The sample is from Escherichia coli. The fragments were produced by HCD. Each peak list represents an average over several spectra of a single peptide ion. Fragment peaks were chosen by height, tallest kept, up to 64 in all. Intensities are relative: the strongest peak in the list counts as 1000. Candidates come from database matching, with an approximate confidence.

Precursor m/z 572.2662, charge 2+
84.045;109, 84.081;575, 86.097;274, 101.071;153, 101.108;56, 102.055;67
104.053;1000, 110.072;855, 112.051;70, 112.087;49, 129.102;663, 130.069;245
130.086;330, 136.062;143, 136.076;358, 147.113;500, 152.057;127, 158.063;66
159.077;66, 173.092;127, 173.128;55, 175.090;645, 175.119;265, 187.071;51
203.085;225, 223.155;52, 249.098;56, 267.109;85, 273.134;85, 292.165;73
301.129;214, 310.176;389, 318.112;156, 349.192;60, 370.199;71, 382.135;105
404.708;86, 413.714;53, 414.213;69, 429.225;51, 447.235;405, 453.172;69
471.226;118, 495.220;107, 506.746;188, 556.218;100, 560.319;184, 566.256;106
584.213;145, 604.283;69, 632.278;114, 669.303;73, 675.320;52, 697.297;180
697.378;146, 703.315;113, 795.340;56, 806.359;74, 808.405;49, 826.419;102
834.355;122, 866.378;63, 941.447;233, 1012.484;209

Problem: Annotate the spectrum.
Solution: y1 +K 147.113, y2 +Y 310.176, y3 +H 447.235, y4 +L 560.319, y5 +H 697.378, y5^2+ 349.192, y6 +E 826.419, y6^2+ 413.714, y7 +D 941.447, y7^2+ 471.226, y8 +A 1012.484, y8^2+ 506.746, b2 +MA 203.085, b3 +D 318.112, b5 +EH 584.213, b6 +L 697.297, b7 +H 834.355, y1-H2O 129.102, y1-NH3 130.086, y2-H2O 292.165, y3-H2O 429.225, y6-H2O 808.405, y6-H2O^2+ 404.708, a2 175.090, a5 556.218, a6 669.303, a7 806.359, internal-AD-CO 159.077, internal-AD 187.071, internal-EH-H2O 249.098, internal-EH 267.109, internal-HY-CO 273.134, internal-HY 301.129, internal-DEH 382.135, internal-LHY 414.213, internal-ADEH 453.172, internal-DEHL 495.220, immonium E-H2O 84.045, immonium K-NH3 84.081, immonium L/I 86.097, immonium K 101.108, immonium E 102.055, immonium M 104.053, immonium H 110.072, immonium Y 136.076

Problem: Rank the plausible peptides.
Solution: MADEHLHYK
Match confidence: 0.99

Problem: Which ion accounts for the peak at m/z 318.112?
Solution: Ion: b3. m/z: 318.112. Corresponds to the first 3 residues (MAD), charge 1+.

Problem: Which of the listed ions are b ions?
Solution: b2, b3, b5, b6 and b7.

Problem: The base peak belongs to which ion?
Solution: m/z 104.053 represents immonium M, namely the immonium ion of methionine.

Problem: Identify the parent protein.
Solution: Omega-amidase YafV (yafV, Q47679), residues 113 to 121.